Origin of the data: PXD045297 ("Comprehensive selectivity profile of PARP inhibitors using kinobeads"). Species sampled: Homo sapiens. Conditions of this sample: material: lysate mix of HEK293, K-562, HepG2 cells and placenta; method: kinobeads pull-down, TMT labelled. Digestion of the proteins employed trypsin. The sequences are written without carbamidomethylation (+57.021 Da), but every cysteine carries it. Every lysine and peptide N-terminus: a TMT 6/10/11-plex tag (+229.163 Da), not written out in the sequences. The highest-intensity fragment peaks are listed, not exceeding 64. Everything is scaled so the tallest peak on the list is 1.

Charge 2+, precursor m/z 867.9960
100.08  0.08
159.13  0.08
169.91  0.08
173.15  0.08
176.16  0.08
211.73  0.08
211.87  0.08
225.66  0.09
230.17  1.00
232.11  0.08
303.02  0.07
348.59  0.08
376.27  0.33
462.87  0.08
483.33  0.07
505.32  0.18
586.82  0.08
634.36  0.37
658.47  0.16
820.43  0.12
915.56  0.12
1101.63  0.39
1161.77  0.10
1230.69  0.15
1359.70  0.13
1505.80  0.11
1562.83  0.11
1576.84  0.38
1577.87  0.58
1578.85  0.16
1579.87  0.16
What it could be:
* AKQEADEEK [98%]
Calculated mass: 1733.9768 Da; Share of listed intensity explained: 52%; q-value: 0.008; From protein: Ephrin type-A receptor 4 (EPHA4, P54764); Location: 579-587; Species: Homo sapiens; Observed mass: 1733.977 Da
Interpreted peaks: whole tag (230.17) | y1 (376.27) | y2 (505.32) | y3 (634.36) | b2 (658.47) | y5 (820.43) | b4 (915.56) | b6 (1101.63) | b7 (1230.69) | b8 (1359.70)